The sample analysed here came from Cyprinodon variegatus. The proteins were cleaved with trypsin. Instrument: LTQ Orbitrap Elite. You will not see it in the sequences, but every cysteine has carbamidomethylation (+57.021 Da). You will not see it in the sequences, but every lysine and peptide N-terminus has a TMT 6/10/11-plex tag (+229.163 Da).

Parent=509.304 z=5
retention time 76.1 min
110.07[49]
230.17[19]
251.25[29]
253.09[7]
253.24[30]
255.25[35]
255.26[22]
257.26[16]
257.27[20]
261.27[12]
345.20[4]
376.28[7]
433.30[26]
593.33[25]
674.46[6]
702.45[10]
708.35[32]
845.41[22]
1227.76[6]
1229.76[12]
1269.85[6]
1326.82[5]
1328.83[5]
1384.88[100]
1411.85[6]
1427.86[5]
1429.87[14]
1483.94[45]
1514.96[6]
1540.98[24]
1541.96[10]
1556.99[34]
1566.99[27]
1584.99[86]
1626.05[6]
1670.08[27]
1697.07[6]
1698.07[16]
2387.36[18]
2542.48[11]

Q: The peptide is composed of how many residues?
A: Its length is 14 residues.

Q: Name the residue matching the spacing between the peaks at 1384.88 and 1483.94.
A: gap=99.06; residue=valine (V); residue mass=99.07

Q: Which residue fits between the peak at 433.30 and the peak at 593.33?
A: Spacing 160.03 -> cysteine (C) with carbamidomethylation, residue mass 160.03.

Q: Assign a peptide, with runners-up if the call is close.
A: DKPLKDVTIHDCGK
Probability correct: 0.99
Runners-up: none found

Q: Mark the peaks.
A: immonium H at 110.07 | cleaved tag at 230.17 | int(HD) at 253.09 | b1 at 345.20 | y1 at 376.28 | y2 at 433.30 | y3 at 593.33 | a2 at 674.46 | b2 at 702.45 | y4 at 708.35 | y5 at 845.41 | b5 at 1269.85 | b6 at 1384.88 | b7 at 1483.94 | a8 at 1556.99 | b8-H2O at 1566.99 | b8 at 1584.99 | a9 at 1670.08 | b9 at 1698.07 | prec at 2542.48